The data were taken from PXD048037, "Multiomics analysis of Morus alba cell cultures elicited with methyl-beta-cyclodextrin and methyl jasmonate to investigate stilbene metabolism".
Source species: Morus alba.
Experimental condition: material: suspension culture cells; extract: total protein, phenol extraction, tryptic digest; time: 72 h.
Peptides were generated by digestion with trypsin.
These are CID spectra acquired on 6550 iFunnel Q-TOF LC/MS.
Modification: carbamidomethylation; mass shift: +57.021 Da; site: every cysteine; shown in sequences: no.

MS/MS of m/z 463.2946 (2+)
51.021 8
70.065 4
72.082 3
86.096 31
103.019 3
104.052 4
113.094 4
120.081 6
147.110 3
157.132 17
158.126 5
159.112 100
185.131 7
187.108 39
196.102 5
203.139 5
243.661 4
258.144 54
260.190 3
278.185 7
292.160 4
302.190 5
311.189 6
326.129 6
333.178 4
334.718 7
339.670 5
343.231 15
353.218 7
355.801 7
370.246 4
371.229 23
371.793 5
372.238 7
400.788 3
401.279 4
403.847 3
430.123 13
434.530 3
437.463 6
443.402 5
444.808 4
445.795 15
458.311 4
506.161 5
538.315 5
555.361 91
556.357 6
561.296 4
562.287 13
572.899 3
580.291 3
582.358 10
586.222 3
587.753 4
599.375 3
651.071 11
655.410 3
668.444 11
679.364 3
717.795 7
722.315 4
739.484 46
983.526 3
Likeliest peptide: SVALPGLIR
Estimated confidence: high
Precursor error: -1.1 ppm
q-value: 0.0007
Protein: Outer envelope pore protein 16-3 (L484_028046, W9SWA5)
Residues: 50-58
Precursor neutral mass: 924.575 Da
Residues whose order the peaks leave open: S1-V2, G6-R9
Peak labels:
y4: 458.31
y5: 555.36
y5(2+): 278.19
y6: 668.44
y7: 739.48
y7(2+): 370.25
b2: 187.11
b3: 258.14
b4: 371.23
b4-18: 353.22
a2: 159.11
a4: 343.23
imm(P): 70.07
imm(V): 72.08
imm(L/I): 86.10